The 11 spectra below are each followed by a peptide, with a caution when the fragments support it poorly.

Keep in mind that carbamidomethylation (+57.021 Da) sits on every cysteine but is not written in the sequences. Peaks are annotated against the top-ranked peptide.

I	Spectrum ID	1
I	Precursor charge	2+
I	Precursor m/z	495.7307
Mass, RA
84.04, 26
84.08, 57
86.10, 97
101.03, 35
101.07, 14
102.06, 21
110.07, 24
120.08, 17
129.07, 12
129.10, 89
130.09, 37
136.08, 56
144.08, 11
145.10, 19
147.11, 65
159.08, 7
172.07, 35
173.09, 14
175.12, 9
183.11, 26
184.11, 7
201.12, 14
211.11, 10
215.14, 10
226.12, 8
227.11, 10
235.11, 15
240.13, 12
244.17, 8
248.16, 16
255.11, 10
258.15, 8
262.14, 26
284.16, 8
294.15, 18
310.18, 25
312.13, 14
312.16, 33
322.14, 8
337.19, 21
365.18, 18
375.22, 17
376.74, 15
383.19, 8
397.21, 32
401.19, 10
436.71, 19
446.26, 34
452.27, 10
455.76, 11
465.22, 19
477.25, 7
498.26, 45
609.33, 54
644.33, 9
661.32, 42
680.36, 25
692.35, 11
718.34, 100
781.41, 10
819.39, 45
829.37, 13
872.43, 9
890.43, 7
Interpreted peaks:
- 147.11: y1
- 310.18: y2
- 397.21: y3
- 498.26: y4
- 661.32: y5
- 718.34: y6
- 819.39: y7
- 890.43: y8
- 129.10: y1-H2O
- 130.09: y1-NH3
- 401.19: y7-H2O^2
- 436.71: y8-H2O^2
- 322.14: int TGY
- 84.08: imm(K-NH3)
- 136.08: imm(Y)
Match: [+42.0106]-GATGYTSYK isolated at M+1
Estimated confidence: 90%

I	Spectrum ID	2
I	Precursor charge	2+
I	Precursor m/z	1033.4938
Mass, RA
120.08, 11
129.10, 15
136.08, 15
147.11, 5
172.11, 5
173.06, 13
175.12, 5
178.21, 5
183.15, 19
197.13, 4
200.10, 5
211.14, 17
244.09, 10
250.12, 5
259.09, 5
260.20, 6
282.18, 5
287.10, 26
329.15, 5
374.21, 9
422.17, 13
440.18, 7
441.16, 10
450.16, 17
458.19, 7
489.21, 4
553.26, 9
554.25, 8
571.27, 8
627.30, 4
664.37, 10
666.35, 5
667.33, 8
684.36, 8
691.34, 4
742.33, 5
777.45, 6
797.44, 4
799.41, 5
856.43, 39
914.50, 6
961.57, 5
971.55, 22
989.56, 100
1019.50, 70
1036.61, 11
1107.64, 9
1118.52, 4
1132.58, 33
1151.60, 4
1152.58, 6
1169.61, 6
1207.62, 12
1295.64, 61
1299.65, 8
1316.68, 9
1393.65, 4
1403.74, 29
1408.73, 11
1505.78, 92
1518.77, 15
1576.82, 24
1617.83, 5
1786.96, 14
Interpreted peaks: no ion series assigned
Match: unassigned

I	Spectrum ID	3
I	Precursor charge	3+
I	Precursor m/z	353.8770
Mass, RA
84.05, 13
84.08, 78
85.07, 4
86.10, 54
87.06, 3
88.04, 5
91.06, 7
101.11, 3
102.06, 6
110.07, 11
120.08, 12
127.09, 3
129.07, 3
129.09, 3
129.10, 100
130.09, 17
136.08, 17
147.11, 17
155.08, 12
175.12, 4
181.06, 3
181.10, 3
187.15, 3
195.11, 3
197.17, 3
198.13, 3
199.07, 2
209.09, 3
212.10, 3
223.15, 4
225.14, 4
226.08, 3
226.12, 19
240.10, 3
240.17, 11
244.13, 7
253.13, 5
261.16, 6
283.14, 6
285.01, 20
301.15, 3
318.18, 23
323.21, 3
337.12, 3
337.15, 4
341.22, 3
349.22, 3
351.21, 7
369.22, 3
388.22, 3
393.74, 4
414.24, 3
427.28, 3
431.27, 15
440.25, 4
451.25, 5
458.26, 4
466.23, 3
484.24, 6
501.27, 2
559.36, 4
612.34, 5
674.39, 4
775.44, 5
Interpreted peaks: no ion series assigned
Match: unassigned

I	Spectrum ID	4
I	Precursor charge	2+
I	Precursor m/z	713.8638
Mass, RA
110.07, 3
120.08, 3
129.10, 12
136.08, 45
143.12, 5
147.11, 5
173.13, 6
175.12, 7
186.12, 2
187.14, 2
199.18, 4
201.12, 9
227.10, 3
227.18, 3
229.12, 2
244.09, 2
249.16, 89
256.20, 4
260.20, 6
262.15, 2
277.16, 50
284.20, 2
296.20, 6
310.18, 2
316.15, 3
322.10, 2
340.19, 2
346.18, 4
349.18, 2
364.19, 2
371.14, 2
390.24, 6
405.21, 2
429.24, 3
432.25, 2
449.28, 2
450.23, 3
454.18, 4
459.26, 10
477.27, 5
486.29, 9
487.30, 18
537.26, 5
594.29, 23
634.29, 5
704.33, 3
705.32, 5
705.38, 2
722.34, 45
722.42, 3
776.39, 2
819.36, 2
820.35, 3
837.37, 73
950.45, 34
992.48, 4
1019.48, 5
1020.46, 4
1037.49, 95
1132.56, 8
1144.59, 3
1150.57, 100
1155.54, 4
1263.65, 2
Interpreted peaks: no ion series assigned
Match: not identified

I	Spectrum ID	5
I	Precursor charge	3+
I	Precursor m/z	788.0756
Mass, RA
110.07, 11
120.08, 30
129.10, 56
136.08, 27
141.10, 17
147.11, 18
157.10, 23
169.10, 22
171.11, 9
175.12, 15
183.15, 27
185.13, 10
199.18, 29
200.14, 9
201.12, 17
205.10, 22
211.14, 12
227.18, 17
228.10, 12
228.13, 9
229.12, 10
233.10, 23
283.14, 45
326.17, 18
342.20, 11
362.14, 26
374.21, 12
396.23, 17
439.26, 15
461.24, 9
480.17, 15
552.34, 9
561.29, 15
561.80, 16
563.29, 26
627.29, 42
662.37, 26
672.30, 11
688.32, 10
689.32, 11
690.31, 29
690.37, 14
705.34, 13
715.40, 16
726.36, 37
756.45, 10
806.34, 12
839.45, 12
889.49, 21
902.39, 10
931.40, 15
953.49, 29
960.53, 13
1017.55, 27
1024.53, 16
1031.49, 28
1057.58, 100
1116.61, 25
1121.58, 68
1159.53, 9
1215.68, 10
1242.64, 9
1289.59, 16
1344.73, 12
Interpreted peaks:
- 175.12: y1
- 627.29: y5
- 726.36: y6
- 839.45: y7
- 953.49: y8
- 1024.53: y9
- 1121.58: y10
- 561.29: y10^2
- 227.18: b2
- 342.20: b3
- 439.26: b4
- 552.34: b5
- 715.40: b6
- 563.29: y5-CH4SO
- 662.37: y6-CH4SO
- 889.49: y8-CH4SO
- 960.53: y9-CH4SO
- 1057.58: y10-CH4SO
- 199.18: a2
- 283.14: int PAN
- 326.17: int IDP
- 374.21: int PIY
- 396.23: int IPAN
- 461.24: int PIYS
- 480.17: int YSND
- 690.31: int PIYSND
- 120.08: imm(F)
- 136.08: imm(Y)
- 561.80: y10^2 iso1
Match: IIDPIYSNDPIPANLVGM[+15.9949]TFR
Estimated confidence: 99%

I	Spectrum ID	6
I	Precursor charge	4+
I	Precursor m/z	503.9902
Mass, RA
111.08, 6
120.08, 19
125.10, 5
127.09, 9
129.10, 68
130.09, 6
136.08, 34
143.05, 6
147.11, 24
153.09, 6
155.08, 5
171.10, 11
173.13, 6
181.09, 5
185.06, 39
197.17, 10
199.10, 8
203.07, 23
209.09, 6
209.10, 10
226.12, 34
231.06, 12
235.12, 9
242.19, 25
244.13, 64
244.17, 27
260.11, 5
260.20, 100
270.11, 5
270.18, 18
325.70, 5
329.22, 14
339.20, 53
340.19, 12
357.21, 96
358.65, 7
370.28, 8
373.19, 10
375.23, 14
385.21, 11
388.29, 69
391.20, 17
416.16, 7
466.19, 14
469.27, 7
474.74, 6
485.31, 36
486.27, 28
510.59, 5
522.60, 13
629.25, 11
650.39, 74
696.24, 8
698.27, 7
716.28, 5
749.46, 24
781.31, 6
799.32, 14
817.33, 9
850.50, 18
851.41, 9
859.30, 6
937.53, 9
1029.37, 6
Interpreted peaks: no ion series assigned
Match: unknown

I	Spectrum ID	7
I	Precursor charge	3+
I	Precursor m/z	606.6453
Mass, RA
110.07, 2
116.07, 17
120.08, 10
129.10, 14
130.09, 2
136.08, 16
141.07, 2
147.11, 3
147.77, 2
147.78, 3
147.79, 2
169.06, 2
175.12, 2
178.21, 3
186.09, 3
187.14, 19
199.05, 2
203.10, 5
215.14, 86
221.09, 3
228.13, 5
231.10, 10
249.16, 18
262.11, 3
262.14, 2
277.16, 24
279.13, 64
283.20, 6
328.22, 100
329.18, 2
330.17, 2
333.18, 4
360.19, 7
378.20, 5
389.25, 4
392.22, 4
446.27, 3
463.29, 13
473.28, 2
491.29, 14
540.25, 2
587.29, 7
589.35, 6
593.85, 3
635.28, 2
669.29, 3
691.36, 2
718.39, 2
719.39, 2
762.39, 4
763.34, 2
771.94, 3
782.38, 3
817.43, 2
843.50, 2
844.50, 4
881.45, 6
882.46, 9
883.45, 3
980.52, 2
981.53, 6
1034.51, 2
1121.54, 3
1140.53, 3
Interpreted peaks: no ion series assigned
Match: unknown

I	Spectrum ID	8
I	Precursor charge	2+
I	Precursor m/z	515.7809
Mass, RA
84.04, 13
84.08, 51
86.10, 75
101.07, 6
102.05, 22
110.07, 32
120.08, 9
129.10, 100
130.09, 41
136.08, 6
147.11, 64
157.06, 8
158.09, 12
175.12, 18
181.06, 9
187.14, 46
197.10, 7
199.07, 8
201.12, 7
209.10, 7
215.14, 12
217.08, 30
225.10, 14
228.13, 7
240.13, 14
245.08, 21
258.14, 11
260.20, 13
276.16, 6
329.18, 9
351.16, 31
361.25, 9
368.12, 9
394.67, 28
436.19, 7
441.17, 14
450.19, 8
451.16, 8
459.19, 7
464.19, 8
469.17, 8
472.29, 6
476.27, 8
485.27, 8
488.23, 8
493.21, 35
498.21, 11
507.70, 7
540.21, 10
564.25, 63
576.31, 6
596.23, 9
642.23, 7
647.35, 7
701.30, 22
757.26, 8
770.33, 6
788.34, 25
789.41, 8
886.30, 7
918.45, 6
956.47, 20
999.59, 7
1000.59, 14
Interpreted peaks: no ion series assigned
Match: no peptide assigned

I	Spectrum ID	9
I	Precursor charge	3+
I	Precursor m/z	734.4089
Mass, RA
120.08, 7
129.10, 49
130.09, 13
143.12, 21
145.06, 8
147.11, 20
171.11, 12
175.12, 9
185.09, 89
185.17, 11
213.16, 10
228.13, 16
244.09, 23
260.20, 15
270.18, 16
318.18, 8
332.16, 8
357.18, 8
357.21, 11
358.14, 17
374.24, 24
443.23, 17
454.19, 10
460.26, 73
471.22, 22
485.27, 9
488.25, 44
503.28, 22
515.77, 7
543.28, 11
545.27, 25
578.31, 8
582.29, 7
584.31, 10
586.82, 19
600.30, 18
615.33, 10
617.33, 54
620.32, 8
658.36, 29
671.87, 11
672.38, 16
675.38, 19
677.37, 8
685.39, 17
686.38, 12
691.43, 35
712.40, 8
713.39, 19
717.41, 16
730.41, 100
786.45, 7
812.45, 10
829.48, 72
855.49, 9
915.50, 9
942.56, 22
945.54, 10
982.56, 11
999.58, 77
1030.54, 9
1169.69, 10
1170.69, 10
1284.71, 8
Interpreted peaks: no ion series assigned
Match: not identified

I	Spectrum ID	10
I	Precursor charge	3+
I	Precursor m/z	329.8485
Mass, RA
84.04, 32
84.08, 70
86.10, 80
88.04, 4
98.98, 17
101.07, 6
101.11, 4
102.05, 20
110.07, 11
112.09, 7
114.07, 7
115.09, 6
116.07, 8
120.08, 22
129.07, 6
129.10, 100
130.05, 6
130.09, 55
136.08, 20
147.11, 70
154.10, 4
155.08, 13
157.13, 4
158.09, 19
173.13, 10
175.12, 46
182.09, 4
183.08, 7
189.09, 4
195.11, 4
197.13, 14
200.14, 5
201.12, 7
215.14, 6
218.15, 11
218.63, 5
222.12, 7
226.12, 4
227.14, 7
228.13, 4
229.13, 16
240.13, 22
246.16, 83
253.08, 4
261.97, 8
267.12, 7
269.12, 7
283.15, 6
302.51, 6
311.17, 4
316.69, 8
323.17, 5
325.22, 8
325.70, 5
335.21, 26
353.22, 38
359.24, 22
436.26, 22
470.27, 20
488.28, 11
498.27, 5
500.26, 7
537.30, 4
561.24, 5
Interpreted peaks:
- 175.12: y1
- 246.16: y2
- 359.24: y3
- 488.28: y4
- 240.13: b2
- 353.22: b3
- 500.26: b4
- 158.09: y1-NH3
- 229.13: y2-NH3
- 470.27: y4-H2O
- 222.12: b2-H2O
- 335.21: b3-H2O
- 436.26: b4-CH4SO
- 84.04: a1
- 325.22: a3
- 84.08: imm(K-NH3)
- 86.10: imm(L/I)
- 101.11: imm(K)
- 102.05: imm(E)
- 112.09: imm(R-NH3)
Match: [-18.0106]-EKLM[+15.9949]EIAR
Estimated confidence: 99%

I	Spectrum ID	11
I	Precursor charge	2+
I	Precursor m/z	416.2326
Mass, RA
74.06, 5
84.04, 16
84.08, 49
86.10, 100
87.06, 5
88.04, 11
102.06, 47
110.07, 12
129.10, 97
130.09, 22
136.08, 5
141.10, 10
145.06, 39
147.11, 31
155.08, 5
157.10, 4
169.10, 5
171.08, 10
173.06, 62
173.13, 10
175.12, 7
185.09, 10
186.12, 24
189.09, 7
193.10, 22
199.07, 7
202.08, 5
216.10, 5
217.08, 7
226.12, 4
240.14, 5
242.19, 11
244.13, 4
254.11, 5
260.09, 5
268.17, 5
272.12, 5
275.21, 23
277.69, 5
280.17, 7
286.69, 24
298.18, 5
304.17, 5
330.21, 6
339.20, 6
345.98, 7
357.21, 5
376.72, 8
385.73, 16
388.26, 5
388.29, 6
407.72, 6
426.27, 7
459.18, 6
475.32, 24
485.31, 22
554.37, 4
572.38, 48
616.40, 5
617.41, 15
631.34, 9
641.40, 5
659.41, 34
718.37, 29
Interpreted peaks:
- 147.11: y1
- 275.21: y2
- 388.29: y3
- 475.32: y4
- 572.38: y5
- 286.69: y5^2
- 659.41: y6
- 330.21: y6^2
- 129.10: y1-H2O
- 130.09: y1-NH3
- 554.37: y5-H2O
- 277.69: y5-H2O^2
- 641.40: y6-H2O
- 254.11: int SPS-H2O
- 272.12: int SPS
- 280.17: int PSL-H2O
- 298.18: int PSL
- 426.27: int PSLK
- 84.04: imm(E-H2O)
- 84.08: imm(K-NH3)
- 86.10: imm(L/I)
- 102.06: imm(E)
Match: [+42.0106]-ESPSLKK isolated at M+1
Estimated confidence: 90%

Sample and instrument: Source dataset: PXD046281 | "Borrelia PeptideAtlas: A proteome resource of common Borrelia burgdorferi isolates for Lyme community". The sample is from Borreliella burgdorferi.